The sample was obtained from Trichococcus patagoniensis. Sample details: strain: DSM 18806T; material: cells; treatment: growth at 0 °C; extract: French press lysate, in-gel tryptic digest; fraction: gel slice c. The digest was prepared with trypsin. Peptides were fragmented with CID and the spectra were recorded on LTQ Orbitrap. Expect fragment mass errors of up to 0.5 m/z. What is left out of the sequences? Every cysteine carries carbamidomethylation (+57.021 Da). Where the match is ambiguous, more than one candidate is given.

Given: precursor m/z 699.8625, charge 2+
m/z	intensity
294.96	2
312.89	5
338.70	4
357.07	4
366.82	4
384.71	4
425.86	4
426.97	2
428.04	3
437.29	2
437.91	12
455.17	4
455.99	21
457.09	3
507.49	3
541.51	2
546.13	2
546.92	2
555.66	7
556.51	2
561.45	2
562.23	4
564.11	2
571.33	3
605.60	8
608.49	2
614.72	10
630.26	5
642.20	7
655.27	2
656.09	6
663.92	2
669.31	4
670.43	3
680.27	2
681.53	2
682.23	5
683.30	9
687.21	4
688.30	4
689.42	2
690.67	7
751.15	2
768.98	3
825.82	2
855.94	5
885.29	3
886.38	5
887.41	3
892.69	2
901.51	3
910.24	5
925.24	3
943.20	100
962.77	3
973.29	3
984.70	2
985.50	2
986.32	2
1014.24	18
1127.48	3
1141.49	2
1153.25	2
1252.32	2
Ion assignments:
ion	m/z
a4+	357.07
a5+	428.04
b5-H2O+	437.91
b5+	455.99
b5+ isotope	457.09
y12-H2O++	605.60
y12++	614.72
y6+	630.26
p-H2O++	690.67
y9-H2O+	925.24
y9+	943.20
y10+	1014.24
y11+	1127.48
b13+	1252.32
Ranked matches:
* AVTLAPSEGPDDVK (99%)
Modified residues: none
Molecular formula: C60H99N15O23
Calculated mass: 1397.7038 Da
Mass error: +4.7 ppm
Protein match: PTS system mannose-specific EIIAB component (C8U37_10881, A0A2T5IL11)
Species: Trichococcus patagoniensis
Observed mass: 1397.710 Da
Stretches of unproven order: A1-V2, P6-E8, G9-V13